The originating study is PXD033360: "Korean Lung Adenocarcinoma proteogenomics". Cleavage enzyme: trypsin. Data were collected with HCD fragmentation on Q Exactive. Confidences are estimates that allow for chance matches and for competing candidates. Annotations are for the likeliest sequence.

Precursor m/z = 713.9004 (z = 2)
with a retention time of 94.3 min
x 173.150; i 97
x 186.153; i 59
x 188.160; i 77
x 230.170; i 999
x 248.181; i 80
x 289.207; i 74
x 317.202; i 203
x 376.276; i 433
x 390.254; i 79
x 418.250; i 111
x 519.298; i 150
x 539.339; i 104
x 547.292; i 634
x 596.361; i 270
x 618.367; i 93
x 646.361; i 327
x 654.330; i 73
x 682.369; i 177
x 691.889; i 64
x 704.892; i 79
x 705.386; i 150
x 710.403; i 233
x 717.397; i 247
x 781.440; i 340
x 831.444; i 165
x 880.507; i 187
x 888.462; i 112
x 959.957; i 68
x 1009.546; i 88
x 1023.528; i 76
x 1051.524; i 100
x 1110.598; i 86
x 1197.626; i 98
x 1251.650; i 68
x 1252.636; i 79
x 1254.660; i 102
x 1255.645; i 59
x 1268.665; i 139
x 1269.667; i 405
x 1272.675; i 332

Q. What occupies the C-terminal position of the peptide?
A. Residue: lysine (K).

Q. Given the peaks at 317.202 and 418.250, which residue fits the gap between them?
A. That is a gap of 101.048, so it matches threonine (T) (residue mass 101.048).

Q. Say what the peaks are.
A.
tag ion	230.170
b3	547.292
y1	376.276
y5	781.440
b4	646.361
y3	596.361
b5	717.397
y4	710.403
b1	317.202
y6	880.507
b6	831.444
a3	519.298
p-NH3++	705.386
b7	888.462
b2	418.250
y2	539.339
b8	1051.524
a4	618.367
y7	1009.546
y8	1110.598
p-H2O++	704.892
a2	390.254
a8	1023.528
a1	289.207

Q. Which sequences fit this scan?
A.
1. [TMT6plex]-STEVANGYK[TMT6plex] [firm, 99%]

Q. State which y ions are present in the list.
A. y1, y2, y3, y4, y5, y6, y7 and y8.

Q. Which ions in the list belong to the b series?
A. b1, b2, b3, b4, b5, b6, b7 and b8.